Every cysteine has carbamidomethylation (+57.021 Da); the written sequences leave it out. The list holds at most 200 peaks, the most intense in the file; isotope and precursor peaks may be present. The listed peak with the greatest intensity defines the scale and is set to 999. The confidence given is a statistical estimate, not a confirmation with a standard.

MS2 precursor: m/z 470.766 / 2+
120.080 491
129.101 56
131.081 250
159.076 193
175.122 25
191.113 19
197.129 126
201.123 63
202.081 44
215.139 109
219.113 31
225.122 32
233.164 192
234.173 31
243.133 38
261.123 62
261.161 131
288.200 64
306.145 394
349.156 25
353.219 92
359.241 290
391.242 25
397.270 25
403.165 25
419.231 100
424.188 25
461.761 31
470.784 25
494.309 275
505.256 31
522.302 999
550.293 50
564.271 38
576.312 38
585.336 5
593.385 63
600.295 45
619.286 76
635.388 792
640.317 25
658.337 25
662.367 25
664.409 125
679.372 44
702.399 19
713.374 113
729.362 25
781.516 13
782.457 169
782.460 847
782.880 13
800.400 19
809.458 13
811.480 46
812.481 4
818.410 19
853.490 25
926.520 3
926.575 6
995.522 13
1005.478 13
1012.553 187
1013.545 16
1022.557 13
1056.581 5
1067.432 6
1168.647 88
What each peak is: 175.122 is y1 +R; 288.200 is y2 +I; 359.241 is y3 +A; 522.302 is y4 +Y; 635.388 is y5 +L; 782.457 is y6 +F; 853.490 is y7 +A; 159.076 is b2 +SA; 306.145 is b3 +F; 419.231 is b4 +L; 131.081 is a2; 461.761 is prec-H2O^2; 219.113 is internal-AF; 233.164 is internal-FL-CO; 261.161 is internal-FL; 120.080 is Imm-F
Shortlist:
1) SAFLYAIR: 0.99
Molecular formula: C45H69N11O11
Calculated mass: 939.5178 Da
Share of listed intensity explained: 57%
Backbone bonds with an ion: 7 of 7
Residues whose order the peaks leave open: none
Another precursor seems to contribute: EIGVSNFAVPHLK/3 at m/z 470.93, with 243.133 is b2; 494.309 is y4; 600.295 is b6; 811.480 is y7; 818.410 is b8; 1012.553 is y9; 1168.647 is y11

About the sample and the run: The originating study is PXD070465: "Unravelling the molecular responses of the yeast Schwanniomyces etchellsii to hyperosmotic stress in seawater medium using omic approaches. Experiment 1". Peptides were produced with trypsin as the protease. Instrument of acquisition: TripleTOF 6600+.